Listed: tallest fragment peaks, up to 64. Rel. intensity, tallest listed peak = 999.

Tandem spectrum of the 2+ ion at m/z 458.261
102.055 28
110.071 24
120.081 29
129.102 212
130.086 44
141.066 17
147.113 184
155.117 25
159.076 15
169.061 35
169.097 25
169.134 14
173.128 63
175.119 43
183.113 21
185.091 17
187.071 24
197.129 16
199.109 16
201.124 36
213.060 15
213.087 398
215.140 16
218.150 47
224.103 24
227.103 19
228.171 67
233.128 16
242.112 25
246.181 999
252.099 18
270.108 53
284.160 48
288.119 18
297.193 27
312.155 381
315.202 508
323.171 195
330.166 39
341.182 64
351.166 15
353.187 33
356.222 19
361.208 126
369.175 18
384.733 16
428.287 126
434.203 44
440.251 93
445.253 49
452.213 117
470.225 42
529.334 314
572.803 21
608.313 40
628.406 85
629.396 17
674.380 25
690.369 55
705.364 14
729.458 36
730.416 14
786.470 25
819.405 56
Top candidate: EGTVTLPAK
Match probability: 99%
Alternative assignments: none
Molecular formula: C40H70N10O14; Matched intensity: 36%; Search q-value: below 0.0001; Protein: Beta sliding clamp (Amuc_0816, B2UQB4); Organism: Akkermansia muciniphila; Measured neutral mass: 914.507 Da
Peaks accounted for: y1 (147.113); y2 (218.150); y3 (315.202); y4 (428.287); y5 (529.334); y6 (628.406); y8 (786.470); b2 (187.071); b3 (288.119); y1-H2O (129.102); y1-NH3 (130.086); y2-NH3 (201.124); y3-H2O (297.193); y7-H2O++ (356.222); y8-H2O++ (384.733); b2-H2O (169.061); b3-H2O (270.108); b4-H2O (369.175); b5-H2O (470.225); a1 (102.055); a2 (159.076)

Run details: Organism of origin: Akkermansia muciniphila ATCC BAA-835. Sample details: strain: MucT (ATCC BAA-835); material: cells; medium: basal medium; treatment: vehicle control; time: 21 h. Digestion protease: trypsin. Instrument used: Orbitrap Exploris 480. Fragmentation used: HCD.